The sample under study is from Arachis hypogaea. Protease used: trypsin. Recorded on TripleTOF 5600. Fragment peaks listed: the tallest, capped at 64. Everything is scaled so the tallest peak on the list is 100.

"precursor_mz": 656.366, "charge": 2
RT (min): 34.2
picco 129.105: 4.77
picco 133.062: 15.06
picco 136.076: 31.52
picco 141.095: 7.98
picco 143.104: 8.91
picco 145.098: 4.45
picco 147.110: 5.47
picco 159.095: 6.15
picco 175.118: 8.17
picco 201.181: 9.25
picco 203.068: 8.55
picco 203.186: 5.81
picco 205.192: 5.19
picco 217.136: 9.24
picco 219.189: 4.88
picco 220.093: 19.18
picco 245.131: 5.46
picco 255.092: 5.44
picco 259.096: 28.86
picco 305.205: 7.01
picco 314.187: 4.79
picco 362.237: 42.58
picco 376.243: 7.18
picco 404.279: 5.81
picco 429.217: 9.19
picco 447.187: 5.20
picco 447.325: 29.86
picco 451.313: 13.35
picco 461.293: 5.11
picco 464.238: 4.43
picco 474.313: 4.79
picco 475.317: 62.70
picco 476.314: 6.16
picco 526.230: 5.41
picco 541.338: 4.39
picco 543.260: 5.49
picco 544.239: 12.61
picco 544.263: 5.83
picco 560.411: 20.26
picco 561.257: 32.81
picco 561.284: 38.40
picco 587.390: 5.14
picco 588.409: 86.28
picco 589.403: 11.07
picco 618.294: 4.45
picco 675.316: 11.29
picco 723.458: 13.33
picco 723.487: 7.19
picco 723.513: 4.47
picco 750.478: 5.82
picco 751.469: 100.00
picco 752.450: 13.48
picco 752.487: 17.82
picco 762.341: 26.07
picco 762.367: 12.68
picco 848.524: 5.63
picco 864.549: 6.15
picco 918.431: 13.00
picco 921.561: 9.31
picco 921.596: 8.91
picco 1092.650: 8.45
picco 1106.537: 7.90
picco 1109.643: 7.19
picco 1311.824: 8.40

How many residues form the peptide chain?
It contains 9 residues.

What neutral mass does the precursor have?
That works out to 1310.717 Da: (m/z − 1.00728) × 2.

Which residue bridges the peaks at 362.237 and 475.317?
A gap of 113.080 fits leucine or isoleucine (L/I), residue mass 113.084.

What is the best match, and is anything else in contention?
[iTRAQ8plex]-GLIYPPFSN 99%

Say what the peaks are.
133.062 -> y1 | 136.076 -> immonium Y | 203.068 -> y2-NH3 | 217.136 -> int(PF-CO) | 220.093 -> y2 | 245.131 -> int(PF) | 362.237 -> b1 | 429.217 -> int(PPFS) | 447.187 -> y4-NH3 | 447.325 -> a2 | 475.317 -> b2 | 543.260 -> y5-H2O | 544.239 -> y5-NH3 | 560.411 -> a3 | 588.409 -> b3 | 751.469 -> b4 | 848.524 -> b5 | 1092.650 -> b7